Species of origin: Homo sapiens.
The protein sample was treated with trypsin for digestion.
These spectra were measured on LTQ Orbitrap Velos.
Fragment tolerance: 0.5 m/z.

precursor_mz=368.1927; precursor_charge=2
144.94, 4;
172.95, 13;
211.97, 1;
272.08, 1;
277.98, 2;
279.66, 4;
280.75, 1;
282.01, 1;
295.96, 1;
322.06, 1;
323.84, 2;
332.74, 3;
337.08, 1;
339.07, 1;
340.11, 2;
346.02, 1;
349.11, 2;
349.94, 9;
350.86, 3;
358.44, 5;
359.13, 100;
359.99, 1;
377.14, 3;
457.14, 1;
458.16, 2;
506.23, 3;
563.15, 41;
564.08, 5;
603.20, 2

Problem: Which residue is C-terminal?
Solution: Arginine [R].

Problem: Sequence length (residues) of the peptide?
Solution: 7 residues long.

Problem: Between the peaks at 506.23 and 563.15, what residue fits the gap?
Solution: It works out to 56.92, which fits glycine (G) (residue mass 57.02).

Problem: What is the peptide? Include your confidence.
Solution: ATGFSPR, confident

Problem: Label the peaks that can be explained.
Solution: 563.15 [y5], 172.95 [b2], 564.08 [y5 13C], 144.94 [a2], 332.74 [y6²⁺], 377.14 [b4], 506.23 [y4]

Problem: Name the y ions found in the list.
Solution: y4, y5 and y6.

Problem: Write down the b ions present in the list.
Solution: b2 and b4.